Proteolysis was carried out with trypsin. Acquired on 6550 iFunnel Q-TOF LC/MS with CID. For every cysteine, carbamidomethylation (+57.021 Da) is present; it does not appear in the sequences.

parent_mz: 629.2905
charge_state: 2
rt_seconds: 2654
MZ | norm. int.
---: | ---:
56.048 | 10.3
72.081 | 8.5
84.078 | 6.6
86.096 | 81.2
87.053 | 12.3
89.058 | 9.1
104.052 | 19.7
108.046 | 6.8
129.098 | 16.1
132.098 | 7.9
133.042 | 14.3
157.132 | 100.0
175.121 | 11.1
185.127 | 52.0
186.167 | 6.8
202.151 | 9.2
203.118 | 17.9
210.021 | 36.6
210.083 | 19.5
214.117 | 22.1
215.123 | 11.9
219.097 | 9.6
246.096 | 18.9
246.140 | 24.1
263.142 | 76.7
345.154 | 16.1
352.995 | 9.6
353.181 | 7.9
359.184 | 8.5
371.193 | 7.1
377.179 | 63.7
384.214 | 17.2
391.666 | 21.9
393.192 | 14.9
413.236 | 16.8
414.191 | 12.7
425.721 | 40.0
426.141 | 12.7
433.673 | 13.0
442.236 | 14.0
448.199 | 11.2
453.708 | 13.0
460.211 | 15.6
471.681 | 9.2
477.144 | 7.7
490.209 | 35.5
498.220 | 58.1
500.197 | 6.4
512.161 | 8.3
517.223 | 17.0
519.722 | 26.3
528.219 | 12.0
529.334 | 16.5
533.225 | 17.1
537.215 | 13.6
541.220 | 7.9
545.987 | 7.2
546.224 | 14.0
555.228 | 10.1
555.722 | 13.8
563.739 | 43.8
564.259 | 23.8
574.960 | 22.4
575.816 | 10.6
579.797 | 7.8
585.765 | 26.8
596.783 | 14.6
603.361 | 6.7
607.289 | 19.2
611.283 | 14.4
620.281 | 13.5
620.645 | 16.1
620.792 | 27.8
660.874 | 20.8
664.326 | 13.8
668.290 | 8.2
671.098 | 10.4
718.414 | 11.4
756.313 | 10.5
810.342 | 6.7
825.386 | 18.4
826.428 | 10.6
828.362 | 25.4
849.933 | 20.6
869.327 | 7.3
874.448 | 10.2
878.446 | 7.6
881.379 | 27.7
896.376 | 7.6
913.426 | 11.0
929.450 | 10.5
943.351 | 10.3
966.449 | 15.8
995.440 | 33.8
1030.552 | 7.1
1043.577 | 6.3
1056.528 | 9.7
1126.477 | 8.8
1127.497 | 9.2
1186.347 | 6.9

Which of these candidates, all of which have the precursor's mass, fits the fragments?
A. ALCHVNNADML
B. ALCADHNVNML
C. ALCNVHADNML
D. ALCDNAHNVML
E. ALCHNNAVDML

ALCADHNVNML, option B.

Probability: 98%
Fragment matches: 72.08 Imm-V, 86.10 Imm-L/I, 104.05 Imm-M, 133.04 Imm-C(cam), 157.13 a2, 185.13 b2, 263.14 y2, 345.15 b3, 377.18 y3, 391.67 b7²⁺, 448.20 y8-H2O²⁺, 498.22 b9²⁺, 528.22 y9-H2O²⁺, 555.23 b10-NH3²⁺, 563.74 b10²⁺, 620.28 parent-H2O²⁺, 668.29 b6, 881.38 b8, 896.38 y8-NH3, 913.43 y8, 995.44 b9, 1126.48 b10